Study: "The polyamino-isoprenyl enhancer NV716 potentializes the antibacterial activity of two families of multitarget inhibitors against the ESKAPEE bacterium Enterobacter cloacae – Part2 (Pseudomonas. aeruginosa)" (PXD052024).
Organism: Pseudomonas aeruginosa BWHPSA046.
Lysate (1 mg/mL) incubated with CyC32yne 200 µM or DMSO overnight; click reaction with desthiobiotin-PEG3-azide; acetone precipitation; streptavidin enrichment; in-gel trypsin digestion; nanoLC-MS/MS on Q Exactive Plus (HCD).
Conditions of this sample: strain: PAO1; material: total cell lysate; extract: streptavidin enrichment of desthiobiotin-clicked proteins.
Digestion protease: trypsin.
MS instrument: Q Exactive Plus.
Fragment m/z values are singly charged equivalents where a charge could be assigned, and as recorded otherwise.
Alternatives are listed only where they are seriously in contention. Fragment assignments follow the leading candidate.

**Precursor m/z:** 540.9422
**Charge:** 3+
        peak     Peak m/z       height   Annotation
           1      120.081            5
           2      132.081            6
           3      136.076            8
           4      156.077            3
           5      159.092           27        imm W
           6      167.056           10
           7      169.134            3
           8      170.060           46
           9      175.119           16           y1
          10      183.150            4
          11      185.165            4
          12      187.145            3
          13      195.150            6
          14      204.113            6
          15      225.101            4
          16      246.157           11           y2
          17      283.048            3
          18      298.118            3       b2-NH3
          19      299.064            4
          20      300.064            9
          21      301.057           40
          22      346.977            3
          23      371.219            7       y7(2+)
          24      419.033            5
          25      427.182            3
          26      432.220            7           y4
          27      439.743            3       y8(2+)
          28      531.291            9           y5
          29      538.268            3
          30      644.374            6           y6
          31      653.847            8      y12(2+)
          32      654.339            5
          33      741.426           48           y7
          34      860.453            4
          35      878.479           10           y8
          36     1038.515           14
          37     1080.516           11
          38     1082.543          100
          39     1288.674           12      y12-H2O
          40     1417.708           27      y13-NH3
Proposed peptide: WQELADHPLVGEAR (confidence 99%)
Modifications: none; Elemental formula: C72H109N21O22; Bond coverage: 8 of 13; From protein: Putrescine--pyruvate aminotransferase (spuC, Q9I6J2); Residues: 363-376; Organism: Pseudomonas aeruginosa; Order not fixed by the main ion series: W1-Q2, E3-D6, G11-E12